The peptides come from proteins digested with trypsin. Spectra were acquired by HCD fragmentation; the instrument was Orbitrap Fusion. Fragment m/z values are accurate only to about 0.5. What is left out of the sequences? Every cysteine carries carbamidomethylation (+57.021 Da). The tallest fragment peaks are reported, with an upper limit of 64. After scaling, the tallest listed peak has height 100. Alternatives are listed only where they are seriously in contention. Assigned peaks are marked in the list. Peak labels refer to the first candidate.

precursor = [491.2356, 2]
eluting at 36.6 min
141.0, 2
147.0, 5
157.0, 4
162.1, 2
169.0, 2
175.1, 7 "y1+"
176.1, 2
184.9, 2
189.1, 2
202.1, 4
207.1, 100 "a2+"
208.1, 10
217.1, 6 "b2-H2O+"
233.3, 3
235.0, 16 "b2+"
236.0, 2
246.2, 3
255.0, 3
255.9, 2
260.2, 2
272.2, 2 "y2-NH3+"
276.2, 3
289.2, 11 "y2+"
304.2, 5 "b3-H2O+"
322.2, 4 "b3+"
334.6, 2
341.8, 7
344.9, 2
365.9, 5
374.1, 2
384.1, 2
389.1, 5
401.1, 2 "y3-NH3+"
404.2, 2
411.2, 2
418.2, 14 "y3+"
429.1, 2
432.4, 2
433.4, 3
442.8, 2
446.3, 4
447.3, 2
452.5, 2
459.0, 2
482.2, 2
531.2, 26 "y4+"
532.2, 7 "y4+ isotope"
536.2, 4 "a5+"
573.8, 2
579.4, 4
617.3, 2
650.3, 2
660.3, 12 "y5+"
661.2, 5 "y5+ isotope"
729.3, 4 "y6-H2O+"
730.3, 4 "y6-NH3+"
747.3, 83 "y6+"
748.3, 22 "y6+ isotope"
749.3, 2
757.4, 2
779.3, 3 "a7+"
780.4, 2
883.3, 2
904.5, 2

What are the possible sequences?
SFSEIENR
Probability: 0.99

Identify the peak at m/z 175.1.
Assignment for m/z 175.1: y1+, i.e. the last residue (R), charge 1+.

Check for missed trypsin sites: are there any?
Missed cleavages: none.